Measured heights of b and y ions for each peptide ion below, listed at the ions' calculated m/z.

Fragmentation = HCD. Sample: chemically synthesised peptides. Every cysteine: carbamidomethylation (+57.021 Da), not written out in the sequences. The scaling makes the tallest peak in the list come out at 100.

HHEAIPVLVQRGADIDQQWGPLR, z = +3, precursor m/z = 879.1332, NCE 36
175.119 18 y1
275.125 76 b2
404.168 8 b3
442.277 11 y4
475.205 17 b4
588.289 14 b5
628.357 5 y5
756.389 4 y13++
884.474 55 y7
999.501 5 y8
1024.555 100 y18++
1081.097 16 y19++
1112.585 34 y9
1116.616 50 y20++
1124.621 4 b10
1181.137 79 y21++
1227.612 4 y10
1249.667 24 y22++
1298.649 4 y11
1355.670 12 y12

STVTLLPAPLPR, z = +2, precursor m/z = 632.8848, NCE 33
175.119 8 y1
189.087 5 b2
272.172 4 y2
288.155 2 b3
325.703 2 y6++
382.245 1 y7++
385.256 1 y3
389.203 9 b4
482.309 4 y4
502.287 7 b5
553.346 3 y5
615.371 3 b6
650.398 100 y6
763.482 20 y7
876.567 7 y8
977.614 9 y9
1076.683 1 y10

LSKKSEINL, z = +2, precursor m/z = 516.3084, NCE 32
132.102 46 y1
201.123 51 b2
246.145 66 y2
393.740 17 b7++
416.250 11 y7++
450.761 40 b8++
457.313 17 b4
459.766 71 y8++
544.345 7 b5
673.388 83 b6
703.398 35 y6
786.472 100 b7
831.493 34 y7
900.515 34 b8
918.525 61 y8

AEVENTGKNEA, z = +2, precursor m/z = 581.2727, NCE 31
201.087 100 b2
300.155 14 b3
429.198 7 b4
518.257 23 y5
619.305 12 y6
644.289 9 b6
733.348 29 y7
862.390 22 y8
943.448 11 b9
961.458 18 y9

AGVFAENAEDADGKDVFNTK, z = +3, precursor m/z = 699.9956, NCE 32
129.066 9 b2
147.113 17 y1
228.134 88 b3
248.160 28 y2
362.203 30 y3
375.203 16 b4
426.235 1 y7++
446.240 7 b5
454.745 11 y8++
509.272 34 y4
512.259 5 y9++
547.777 12 y10++
575.282 3 b6
605.291 15 y11++
608.340 23 y5
669.812 19 y12++
688.310 2 b14++
705.331 34 y13++
723.367 25 y6
762.352 55 y14++
826.874 62 y15++
851.462 4 y7
862.392 100 y16++
908.484 28 y8
935.926 69 y17++
985.461 2 y18++
1013.971 2 y19++
1023.511 15 y9
1094.548 17 y10
1209.575 25 y11
1338.617 18 y12
1409.654 9 y13
1523.697 4 y14
1652.740 1 y15

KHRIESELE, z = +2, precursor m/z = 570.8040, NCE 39
148.060 100 y1
261.145 16 y2
440.735 21 b7++
497.277 14 b8++
664.389 15 b5
880.464 57 b7
1012.506 20 y8

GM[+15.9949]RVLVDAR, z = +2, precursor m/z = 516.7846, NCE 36
175.119 9 y1
205.064 1 b2
246.156 100 y2
361.183 2 y3
414.756 1 y7++
460.251 3 y4
573.336 7 y5
672.404 7 y6
787.413 8 b7

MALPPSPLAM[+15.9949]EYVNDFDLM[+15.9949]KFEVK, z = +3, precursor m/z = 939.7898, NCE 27
147.113 19 y1
203.085 100 b2
246.181 29 y2
316.169 48 b3
375.224 5 y3
413.222 8 b4
455.757 10 y7++
513.270 6 y8++
522.292 14 y4
586.805 15 y9++
597.307 4 b6
644.318 6 y10++
650.387 9 y5
701.340 9 y11++
750.874 5 y12++
797.423 9 y6
910.507 11 y7
1025.516 11 b10
1025.534 11 y8
1111.031 17 y18++
1148.539 6 b20++
1154.547 9 y19++
1154.558 9 b11
1172.602 17 y9
1203.074 39 y20++
1251.600 61 y21++
1287.629 6 y10
1401.672 9 y11
1500.740 5 y12